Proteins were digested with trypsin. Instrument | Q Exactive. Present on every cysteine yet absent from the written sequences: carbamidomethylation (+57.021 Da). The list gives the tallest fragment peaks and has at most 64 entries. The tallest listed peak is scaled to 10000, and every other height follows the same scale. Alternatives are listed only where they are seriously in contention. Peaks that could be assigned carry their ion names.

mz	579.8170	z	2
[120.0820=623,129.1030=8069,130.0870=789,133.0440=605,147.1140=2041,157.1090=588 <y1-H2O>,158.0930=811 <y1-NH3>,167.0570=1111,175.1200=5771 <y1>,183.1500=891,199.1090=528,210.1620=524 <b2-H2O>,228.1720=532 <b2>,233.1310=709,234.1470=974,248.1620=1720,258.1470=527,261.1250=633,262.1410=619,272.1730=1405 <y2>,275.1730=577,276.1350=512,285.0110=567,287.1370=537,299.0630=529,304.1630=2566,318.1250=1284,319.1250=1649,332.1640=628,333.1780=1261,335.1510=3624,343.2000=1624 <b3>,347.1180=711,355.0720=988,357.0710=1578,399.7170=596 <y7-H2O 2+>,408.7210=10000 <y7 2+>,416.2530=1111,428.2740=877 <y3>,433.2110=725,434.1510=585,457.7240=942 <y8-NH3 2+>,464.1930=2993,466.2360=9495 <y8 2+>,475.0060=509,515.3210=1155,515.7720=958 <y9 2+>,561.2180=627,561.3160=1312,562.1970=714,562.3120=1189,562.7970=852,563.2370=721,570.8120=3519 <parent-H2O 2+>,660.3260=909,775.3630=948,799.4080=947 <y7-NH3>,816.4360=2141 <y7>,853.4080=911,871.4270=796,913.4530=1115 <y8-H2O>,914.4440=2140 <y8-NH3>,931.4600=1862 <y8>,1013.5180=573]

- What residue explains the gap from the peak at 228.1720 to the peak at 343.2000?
  The gap amounts to 115.0280; the matching residue is asparagine (N) with deamidation at residue mass 115.0269.

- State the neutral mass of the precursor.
  1157.619 Da; that is (m/z − 1.00728) times 2.

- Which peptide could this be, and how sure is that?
  KVN(+0.98)GTTERPR (near certain, 99%)